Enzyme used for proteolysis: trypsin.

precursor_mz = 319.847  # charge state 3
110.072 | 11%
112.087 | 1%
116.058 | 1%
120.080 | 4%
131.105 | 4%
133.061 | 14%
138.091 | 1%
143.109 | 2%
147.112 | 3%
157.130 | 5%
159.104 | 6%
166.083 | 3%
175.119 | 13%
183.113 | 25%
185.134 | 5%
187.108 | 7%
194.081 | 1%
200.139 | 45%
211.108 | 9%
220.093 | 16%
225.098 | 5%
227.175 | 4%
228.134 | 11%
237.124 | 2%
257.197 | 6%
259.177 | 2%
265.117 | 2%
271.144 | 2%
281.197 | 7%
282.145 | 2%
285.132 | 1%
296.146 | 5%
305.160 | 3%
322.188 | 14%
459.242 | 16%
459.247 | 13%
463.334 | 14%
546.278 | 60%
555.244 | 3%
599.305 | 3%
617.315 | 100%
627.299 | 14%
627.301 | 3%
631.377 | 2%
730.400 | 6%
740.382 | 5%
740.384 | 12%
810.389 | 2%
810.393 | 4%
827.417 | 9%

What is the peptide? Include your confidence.
LNIASHFR
Match probability: 0.99

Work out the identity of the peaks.
110.072 -> imm. H, 112.087 -> imm. R-NH3, 120.080 -> imm. F, 175.119 -> y1, 200.139 -> a2, 211.108 -> b2-NH3, 225.098 -> int SH, 228.134 -> b2, 285.132 -> int HF, 305.160 -> y2-NH3, 322.188 -> y2, 459.247 -> y3, 546.278 -> y4, 599.305 -> y5-H2O, 617.315 -> y5, 730.400 -> y6, 827.417 -> y7-NH3

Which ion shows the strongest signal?
m/z 617.315 is due to y5, that is, the last 5 residues (ASHFR), charge 1+.